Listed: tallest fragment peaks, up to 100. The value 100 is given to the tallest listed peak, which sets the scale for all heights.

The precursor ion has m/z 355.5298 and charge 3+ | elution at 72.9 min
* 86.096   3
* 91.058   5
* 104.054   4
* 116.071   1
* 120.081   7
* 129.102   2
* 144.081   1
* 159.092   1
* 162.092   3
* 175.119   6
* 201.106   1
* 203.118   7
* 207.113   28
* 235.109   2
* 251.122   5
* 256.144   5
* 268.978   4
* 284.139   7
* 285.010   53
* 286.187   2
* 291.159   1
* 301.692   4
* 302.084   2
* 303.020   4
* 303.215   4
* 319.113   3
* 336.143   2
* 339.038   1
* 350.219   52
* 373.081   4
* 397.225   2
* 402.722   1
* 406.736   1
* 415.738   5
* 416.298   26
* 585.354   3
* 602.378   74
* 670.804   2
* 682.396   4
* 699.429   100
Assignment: SFMPWIKR
Posterior probability: 0.99
Modified residues: none; Molecular formula: C51H77N13O10S; Protein match: Cathepsin G (Ctsg, P28293); Observed mass: 1063.568 Da; Specificity: one end was not made by the enzyme; Order not fixed by the main ion series: S1-F2
Fragment ions: 86.096 -> Imm-L/I | 104.054 -> Imm-M | 120.081 -> Imm-F | 159.092 -> Imm-W | 175.119 -> y_1 | 207.113 -> a_2 | 235.109 -> b_2 | 256.144 -> int. PW-28 | 284.139 -> int. PW | 286.187 -> y_2-17 | 301.692 -> y_4(2+) | 303.215 -> y_2 | 350.219 -> y_5(2+) | 397.225 -> int. PWI | 415.738 -> y_6(2+) | 416.298 -> y_3 | 585.354 -> y_4-17 | 602.378 -> y_4 | 682.396 -> y_5-17 | 699.429 -> y_5

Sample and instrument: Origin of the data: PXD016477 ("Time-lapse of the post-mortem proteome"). Origin (species): Mus musculus. Sample conditions: strain: CBB6F1; material: mandible (dentary); genotype: wild type; treatment: post-mortem at 21 °C; time: 24 h post-mortem. Enzymatic digestion was performed using trypsin. Analysis was carried out on Q Exactive.